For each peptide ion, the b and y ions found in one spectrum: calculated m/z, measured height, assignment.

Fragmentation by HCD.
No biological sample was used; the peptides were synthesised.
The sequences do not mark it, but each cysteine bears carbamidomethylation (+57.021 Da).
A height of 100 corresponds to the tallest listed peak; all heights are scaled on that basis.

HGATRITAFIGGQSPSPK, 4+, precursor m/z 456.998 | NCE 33
955.511: 21% "b_9", 808.442: 25% "b_8",
780.431: 5% "y_15++", 757.384: 24% "y_8",
737.405: 2% "b_7", 700.362: 9% "y_7",
643.341: 4% "y_6", 591.823: 8% "b_12++",
563.312: 14% "b_11++", 534.801: 10% "b_10++",
515.282: 35% "y_5", 478.259: 100% "b_9++",
428.250: 27% "y_4", 404.725: 64% "b_8++",
369.206: 11% "b_7++", 331.198: 14% "y_3",
266.125: 2% "b_3", 262.140: 2% "b_5++",
244.166: 46% "y_2", 214.629: 9% "y_4++",
195.088: 8% "b_2", 147.113: 12% "y_1"

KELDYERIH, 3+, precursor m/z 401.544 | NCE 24
832.395: 27% "y_6", 717.368: 19% "y_5",
649.319: 4% "b_5", 554.305: 21% "y_4",
537.764: 99% "y_8++", 524.277: 19% "b_8++",
486.256: 26% "b_4", 473.243: 72% "y_7++",
467.735: 23% "b_7++", 425.262: 16% "y_3",
416.701: 15% "y_6++", 371.229: 3% "b_3",
359.188: 100% "y_5++", 277.656: 3% "y_4++",
269.161: 5% "y_2", 258.145: 3% "b_2",
213.135: 4% "y_3++", 156.077: 47% "y_1"

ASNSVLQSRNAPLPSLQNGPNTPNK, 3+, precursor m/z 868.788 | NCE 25
1476.781: 12% "y_14", 1338.712: 65% "b_13",
1266.644: 72% "y_12", 1169.591: 12% "y_11",
1166.622: 7% "y_22++", 1128.576: 44% "b_11",
1124.078: 14% "b_22++", 1123.106: 21% "y_21++",
1082.559: 5% "y_10", 1073.572: 70% "y_20++",
1057.538: 5% "b_10", 1017.030: 28% "y_19++",
969.475: 16% "y_9", 953.000: 19% "y_18++",
841.416: 23% "y_8", 818.444: 5% "b_16++",
774.412: 5% "y_15++", 738.894: 21% "y_14++",
727.373: 23% "y_7", 670.352: 26% "y_6",
669.860: 26% "b_13++", 633.826: 100% "y_12++",
613.318: 23% "b_12++", 564.791: 26% "b_11++",
529.273: 5% "b_10++", 459.220: 5% "b_5",
360.151: 7% "b_4", 358.208: 30% "y_3",
147.113: 2% "y_1"

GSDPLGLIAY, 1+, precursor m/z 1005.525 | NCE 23
861.472: 2% "y_8", 824.451: 60% "b_9",
753.414: 100% "b_8", 746.445: 14% "y_7",
640.330: 51% "b_7", 536.308: 3% "y_5",
527.246: 4% "b_6", 479.286: 1% "y_4",
470.225: 2% "b_5"

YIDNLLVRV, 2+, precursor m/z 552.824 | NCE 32
941.578: 13% "y_8", 828.494: 100% "y_7",
713.467: 22% "y_6", 619.309: 2% "b_5",
599.424: 7% "y_5", 486.340: 21% "y_4",
392.182: 3% "b_3", 373.256: 10% "y_3",
277.155: 10% "b_2", 274.187: 8% "y_2",
118.086: 2% "y_1"

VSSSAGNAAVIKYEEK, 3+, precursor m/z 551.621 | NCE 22
809.440: 1% "y_6", 777.394: 56% "y_15++",
733.878: 100% "y_14++", 690.362: 19% "y_13++",
646.846: 16% "y_12++", 611.327: 22% "y_11++",
582.817: 1% "y_10++", 432.209: 2% "b_5",
276.155: 2% "y_2", 187.108: 24% "b_2"

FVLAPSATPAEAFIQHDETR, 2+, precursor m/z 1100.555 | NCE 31
1840.882: 4% "y_17", 1769.845: 60% "y_16",
1672.792: 7% "y_15", 1585.760: 6% "y_14",
1514.723: 22% "y_13", 1413.676: 100% "y_12",
1316.623: 7% "y_11", 1245.586: 8% "y_10",
1116.543: 16% "y_9", 1045.506: 13% "y_8",
977.487: 3% "y_18++", 920.945: 10% "y_17++",
898.438: 10% "y_7", 885.426: 41% "y_16++",
793.384: 2% "y_14++", 787.435: 3% "b_8",
785.354: 14% "y_6", 757.865: 7% "y_13++",
707.341: 24% "y_12++", 657.295: 13% "y_5",
520.236: 7% "y_4", 431.265: 10% "b_4",
405.209: 8% "y_3", 360.228: 51% "b_3",
276.167: 8% "y_2", 247.144: 61% "b_2",
175.119: 5% "y_1"

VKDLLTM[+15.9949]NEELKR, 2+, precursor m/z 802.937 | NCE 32
1430.756: 3% "b_12", 1377.704: 45% "y_11",
1262.677: 21% "y_10", 1189.577: 6% "b_10",
1149.593: 48% "y_9", 1036.509: 100% "y_8",
935.461: 24% "y_7", 788.426: 33% "y_6",
753.403: 36% "y_12++", 689.356: 27% "y_11++",
674.383: 9% "y_5", 670.413: 3% "b_6",
631.842: 12% "y_10++", 575.300: 9% "y_9++",
569.366: 21% "b_5", 545.341: 15% "y_4",
518.758: 12% "y_8++", 456.282: 27% "b_4",
416.298: 21% "y_3", 343.198: 55% "b_3",
303.214: 12% "y_2", 228.171: 36% "b_2",
175.119: 52% "y_1"